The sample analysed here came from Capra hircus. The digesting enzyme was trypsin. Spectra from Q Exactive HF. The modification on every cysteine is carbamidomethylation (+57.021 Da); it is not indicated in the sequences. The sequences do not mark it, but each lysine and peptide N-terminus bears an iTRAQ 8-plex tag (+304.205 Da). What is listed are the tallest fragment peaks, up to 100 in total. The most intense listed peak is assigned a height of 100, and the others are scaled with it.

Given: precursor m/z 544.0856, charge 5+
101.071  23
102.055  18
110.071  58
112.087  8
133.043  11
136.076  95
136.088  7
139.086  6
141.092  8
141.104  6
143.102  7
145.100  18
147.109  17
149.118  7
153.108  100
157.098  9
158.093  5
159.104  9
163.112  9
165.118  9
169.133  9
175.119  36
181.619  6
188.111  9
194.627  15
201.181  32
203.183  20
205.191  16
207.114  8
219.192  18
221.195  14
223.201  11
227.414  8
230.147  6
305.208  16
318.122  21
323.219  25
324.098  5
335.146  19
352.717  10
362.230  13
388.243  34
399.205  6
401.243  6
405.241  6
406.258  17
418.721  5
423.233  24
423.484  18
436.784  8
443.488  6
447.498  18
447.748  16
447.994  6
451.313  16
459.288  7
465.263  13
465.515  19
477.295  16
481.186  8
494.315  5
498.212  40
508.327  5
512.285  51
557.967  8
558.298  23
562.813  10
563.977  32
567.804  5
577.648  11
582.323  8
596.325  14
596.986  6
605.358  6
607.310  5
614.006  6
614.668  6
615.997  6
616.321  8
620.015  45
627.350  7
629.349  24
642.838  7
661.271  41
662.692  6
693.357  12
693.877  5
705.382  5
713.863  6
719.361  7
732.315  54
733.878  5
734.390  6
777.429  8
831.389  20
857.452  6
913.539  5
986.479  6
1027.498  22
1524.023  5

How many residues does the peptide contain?
Its length is 17 residues.

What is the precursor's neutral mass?
That works out to 2715.392 Da: (m/z − 1.00728) × 5.

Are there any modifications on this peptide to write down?
None.

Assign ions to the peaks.
175.119 → y1 +R
335.146 → y2 +C
498.212 → y3 +Y
661.271 → y4 +Y
732.315 → y5 +A
831.389 → y6 +V
1027.498 → y8 +PV
577.648 → y11(3+) +KRD
615.997 → y12(3+) +D
406.258 → b1 +T
477.295 → b2 +A
605.358 → b3 +Q
734.390 → b4 +E
986.479 → b6 +HD
563.977 → b9(3+) +KRD
596.325 → b10(3+) +P
629.349 → b11(3+) +V
158.093 → y1-17
318.122 → y2-17
481.186 → y3-17
857.452 → y11-17(2+)
459.288 → b2-18
693.357 → int(PVVAYY)
101.071 → immonium Q
102.055 → immonium E
110.071 → immonium H
112.087 → immonium R-17
133.043 → immonium C(cam)
136.076 → immonium Y

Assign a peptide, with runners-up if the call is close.
TAQEHDKRDPVVAYYCR, probability 99%